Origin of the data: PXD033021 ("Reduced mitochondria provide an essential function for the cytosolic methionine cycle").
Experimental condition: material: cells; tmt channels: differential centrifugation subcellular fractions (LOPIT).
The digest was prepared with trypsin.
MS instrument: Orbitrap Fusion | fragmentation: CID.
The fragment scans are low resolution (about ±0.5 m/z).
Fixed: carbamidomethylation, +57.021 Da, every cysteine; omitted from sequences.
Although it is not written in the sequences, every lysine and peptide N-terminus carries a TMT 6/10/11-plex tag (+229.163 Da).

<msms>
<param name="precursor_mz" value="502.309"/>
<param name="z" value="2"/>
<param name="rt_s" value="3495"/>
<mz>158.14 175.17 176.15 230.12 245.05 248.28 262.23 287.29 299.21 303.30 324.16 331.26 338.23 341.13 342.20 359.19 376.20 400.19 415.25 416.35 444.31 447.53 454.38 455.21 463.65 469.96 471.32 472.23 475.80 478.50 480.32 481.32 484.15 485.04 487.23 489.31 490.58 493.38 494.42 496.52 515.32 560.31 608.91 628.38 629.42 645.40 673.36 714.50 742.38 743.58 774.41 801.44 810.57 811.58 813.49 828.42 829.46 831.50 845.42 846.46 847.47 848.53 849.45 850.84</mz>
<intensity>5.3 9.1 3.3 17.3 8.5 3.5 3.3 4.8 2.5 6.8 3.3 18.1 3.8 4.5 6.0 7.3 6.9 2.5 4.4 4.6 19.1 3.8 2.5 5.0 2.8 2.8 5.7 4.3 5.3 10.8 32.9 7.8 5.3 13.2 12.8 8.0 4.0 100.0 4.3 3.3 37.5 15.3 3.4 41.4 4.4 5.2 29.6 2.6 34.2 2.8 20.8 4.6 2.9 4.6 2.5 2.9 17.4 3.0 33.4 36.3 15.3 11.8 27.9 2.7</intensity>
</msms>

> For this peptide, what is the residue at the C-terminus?
Arginine, symbol R.

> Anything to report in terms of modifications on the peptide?
The answer is no.

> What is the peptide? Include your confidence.
  TLALNSR | very high

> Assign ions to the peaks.
493.38 → parent-H2O^2+
628.38 → b(4)
515.32 → b(3)
742.38 → b(5)
673.36 → y(6)
444.31 → b(2)
331.26 → b(1)
829.46 → b(6)
560.31 → y(5)
487.23 → a(3)
175.17 → y(1)
245.05 → y(4)^2+ or y(2)-NH3
489.31 → y(4)
359.19 → y(3)-NH3
376.20 → y(3)
303.30 → a(1)
471.32 → y(4)-H2O
158.14 → y(1)-NH3
416.35 → a(2)
629.42 → b(4) 13C
262.23 → y(2)
743.58 → b(5) 13C
714.50 → a(5)

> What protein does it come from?
RNase Bm2 (PAPYR_10082, A0ABQ8U9M7), residues 178 to 184; it is shared, with other genes numbering 1.

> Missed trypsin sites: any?
No.

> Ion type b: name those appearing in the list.
b1, b2, b3, b4, b5 and b6.

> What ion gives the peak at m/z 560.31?
It is y(5) at m/z 560.31: the last 5 residues (ALNSR), charge 1+.